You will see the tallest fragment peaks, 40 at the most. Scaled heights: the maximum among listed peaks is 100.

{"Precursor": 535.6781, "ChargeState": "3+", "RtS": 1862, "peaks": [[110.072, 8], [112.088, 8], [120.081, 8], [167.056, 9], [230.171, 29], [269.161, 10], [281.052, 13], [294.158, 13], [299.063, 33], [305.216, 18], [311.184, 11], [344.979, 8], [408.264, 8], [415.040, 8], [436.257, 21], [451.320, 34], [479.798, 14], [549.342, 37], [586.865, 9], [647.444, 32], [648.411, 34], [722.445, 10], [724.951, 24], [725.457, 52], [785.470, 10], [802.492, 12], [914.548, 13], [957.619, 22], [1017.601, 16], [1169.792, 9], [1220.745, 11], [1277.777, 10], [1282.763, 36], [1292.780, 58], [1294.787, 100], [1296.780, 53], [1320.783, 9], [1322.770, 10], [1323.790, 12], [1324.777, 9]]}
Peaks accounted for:
  112.088 immonium R-NH3
  305.216 whole tag
  311.184 PGR internal
  408.264 a1
  436.257 b1
  451.320 y1
  479.798 b6++
  549.342 b2
  647.444 y3
  648.411 b3
  802.492 b5
  957.619 y6
Assignment: [TMTpro]-MLVPGRPVK[TMTpro], 0.99
Monoisotopic mass: 1604.0093 Da; Error: +2.0 ppm; Explained intensity: 30%; Cleavages seen: 6 of 8; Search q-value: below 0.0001; Protein: DmX-like protein 2 (Dmxl2, Q8BPN8); Position in protein: 2418-2426; Taxon: Mus musculus

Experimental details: Taxonomy: Mus musculus. Sample conditions: material: medial prefrontal cortex. The protease used was trypsin. The data come from Orbitrap Fusion Lumos.